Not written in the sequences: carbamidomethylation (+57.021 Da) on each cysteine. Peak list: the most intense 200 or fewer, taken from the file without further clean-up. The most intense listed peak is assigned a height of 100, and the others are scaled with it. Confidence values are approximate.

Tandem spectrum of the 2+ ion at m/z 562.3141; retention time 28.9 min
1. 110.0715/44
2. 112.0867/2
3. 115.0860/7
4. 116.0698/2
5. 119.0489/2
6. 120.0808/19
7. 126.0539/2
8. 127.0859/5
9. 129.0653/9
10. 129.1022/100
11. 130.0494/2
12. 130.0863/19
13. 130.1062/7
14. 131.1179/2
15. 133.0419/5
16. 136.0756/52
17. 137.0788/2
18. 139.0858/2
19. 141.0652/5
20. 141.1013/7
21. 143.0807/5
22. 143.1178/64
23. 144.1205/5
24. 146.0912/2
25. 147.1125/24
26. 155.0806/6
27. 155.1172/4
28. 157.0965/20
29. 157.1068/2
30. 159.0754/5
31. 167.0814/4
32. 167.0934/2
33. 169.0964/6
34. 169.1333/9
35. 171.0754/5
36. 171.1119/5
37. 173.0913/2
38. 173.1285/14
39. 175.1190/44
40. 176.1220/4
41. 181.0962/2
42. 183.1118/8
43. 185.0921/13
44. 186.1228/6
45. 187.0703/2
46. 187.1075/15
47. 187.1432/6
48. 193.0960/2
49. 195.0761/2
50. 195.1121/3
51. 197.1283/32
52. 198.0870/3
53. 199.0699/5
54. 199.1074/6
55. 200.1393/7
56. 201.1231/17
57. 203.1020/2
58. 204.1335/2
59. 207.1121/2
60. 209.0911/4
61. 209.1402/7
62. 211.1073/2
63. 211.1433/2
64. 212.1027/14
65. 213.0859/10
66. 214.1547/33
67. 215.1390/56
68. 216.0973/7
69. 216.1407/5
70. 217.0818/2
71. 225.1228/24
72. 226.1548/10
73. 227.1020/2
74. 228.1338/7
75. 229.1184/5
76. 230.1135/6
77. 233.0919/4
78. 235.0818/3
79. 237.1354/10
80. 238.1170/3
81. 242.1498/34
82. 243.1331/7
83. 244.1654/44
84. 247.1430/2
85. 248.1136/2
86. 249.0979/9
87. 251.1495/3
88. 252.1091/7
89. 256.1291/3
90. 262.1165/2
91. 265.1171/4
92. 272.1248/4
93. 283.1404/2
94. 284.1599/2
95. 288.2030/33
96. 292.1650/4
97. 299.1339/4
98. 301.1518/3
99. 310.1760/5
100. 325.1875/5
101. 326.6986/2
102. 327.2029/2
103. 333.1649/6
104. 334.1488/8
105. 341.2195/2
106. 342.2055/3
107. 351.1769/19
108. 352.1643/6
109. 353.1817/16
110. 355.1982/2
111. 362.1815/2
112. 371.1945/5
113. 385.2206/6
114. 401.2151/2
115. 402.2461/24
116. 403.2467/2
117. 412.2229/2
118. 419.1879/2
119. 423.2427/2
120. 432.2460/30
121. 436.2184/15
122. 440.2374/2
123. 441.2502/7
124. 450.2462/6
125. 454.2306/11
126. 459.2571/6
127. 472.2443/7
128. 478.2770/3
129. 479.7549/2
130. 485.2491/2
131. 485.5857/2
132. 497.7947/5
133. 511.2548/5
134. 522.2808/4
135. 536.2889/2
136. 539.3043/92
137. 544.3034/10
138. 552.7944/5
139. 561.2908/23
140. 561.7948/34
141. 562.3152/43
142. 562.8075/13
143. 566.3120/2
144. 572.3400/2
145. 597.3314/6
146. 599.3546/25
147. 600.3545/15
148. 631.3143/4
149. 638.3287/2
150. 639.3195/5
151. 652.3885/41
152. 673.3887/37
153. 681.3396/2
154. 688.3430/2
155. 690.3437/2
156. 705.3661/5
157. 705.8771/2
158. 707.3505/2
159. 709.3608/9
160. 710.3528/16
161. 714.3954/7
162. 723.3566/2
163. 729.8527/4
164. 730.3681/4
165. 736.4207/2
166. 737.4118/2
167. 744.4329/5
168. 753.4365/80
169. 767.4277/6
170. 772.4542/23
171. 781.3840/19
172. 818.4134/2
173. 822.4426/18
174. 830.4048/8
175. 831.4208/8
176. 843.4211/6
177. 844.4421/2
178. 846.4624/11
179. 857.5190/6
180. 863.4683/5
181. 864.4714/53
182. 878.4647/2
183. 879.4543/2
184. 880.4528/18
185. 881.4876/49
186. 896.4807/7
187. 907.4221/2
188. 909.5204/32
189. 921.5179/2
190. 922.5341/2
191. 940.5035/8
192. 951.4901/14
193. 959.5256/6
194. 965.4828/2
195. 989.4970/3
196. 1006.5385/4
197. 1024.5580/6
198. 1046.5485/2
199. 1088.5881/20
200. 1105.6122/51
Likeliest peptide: ELQTLHNLR, 0.99
Modified residues: none
Molecular formula: C48H82N16O15
Matched intensity: 32%
Neutral mass: 1122.614 Da
Stretches of unproven order: none
Interpreted peaks:
175.12,y1+
288.20,y2+
402.25,y3+
539.30,y4+
652.39,y5+
326.70,y5++
753.44,y6+
881.49,y7+
441.25,y7++
497.79,y8++
243.13,b2+
371.19,b3+
472.24,b4+
157.11,y1-H2O+
385.22,y3-NH3+
522.28,y4-NH3+
864.47,y7-NH3+
432.25,y7-H2O++
225.12,b2-H2O+
353.18,b3-H2O+
454.23,b4-H2O+
818.41,b7-H2O+
215.14,a2+
562.32,prec++
478.28,internal-LHNL
110.07,imm H
112.09,imm R-NH3
176.12,y1+ iso1
216.14,a2+ iso1
403.25,y3+ iso1

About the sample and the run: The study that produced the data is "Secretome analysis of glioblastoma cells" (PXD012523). Sample from Homo sapiens. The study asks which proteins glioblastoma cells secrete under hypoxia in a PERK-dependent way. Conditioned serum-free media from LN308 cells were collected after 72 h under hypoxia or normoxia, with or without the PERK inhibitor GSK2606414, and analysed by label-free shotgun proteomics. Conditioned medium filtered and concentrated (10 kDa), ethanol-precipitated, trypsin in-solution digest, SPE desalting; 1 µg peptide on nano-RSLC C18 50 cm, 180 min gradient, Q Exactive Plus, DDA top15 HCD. Sample conditions: strain: LN308 glioblastoma cell line; material: conditioned medium (secretome); medium: serum-free DMEM; extract: ethanol-precipitated proteins, tryptic digest. The enzyme used for digestion was trypsin.